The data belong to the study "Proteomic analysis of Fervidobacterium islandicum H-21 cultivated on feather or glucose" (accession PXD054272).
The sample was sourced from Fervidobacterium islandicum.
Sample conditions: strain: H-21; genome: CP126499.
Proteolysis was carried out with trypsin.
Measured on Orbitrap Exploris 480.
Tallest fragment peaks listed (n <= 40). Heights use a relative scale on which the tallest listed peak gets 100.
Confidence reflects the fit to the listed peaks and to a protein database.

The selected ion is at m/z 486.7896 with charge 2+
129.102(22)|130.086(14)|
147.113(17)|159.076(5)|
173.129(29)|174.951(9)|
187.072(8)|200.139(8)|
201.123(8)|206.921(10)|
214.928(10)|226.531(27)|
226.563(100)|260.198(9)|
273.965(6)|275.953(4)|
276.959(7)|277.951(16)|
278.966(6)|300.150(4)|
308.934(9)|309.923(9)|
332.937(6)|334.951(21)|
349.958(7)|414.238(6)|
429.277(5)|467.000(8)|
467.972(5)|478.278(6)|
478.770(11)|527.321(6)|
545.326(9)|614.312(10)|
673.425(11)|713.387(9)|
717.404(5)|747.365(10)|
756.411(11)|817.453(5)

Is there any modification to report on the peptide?
No, none to report.

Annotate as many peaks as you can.
y1-H2O 129.10
y1-NH3 130.09
y1 147.11
a2 159.08
b2 187.07
y2 260.20
b3 300.15
internal-KDAV 414.24
y8++ 429.28
parent-NH3++ 478.28
y5-H2O 527.32
y5 545.33
b6 614.31
y6 673.43
b7 713.39

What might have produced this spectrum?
{"DAIKDAVIK": 0.99}

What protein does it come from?
ABC transporter substrate-binding protein (NA23_10120, A0AAI8GDN4), residues 349 to 357.

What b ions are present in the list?
b2, b3, b6 and b7.

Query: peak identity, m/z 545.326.
m/z 545.326 corresponds to y5, i.e. the last 5 residues (DAVIK), charge 1+.

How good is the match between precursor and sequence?
Theory gives m/z 486.7898; the error is then -0.5 ppm.